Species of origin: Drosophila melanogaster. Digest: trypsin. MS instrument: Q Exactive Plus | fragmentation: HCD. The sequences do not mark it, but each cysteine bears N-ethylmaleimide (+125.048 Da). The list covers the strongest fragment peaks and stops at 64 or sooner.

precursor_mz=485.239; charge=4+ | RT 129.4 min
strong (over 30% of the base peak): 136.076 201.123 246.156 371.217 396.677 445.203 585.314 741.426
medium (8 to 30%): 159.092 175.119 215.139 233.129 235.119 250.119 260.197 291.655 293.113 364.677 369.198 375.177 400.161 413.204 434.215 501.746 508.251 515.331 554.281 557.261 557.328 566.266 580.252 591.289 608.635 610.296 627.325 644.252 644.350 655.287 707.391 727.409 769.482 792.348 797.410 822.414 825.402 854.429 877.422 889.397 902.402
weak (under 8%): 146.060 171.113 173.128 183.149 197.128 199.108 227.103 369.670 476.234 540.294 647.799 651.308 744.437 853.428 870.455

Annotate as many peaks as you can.
175.119	y(1)+
246.156	y(2)+
508.251	y(4)+
655.287	y(5)+
792.348	y(6)+
396.677	y(6)++
889.397	y(7)+
445.203	y(7)++
501.746	y(8)++
566.266	y(9)++
647.799	y(10)++
554.281	y(13)+++
608.635	y(14)+++
434.215	b(3)+
644.350	b(5)+
591.289	y(5)-CH4SO+
364.677	y(6)-CH4SO++
825.402	y(7)-CH4SO+
413.204	y(7)-CH4SO++
557.261	y(9)-H2O++
627.325	b(5)-NH3+
250.119	a(2)+
235.119	internal PH
293.113	internal YE
644.252	internal PHM(+15.99)FD
136.076	imm. Y

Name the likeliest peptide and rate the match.
NYRPLYEIPHM(+15.99)FDAR
ID confidence: firm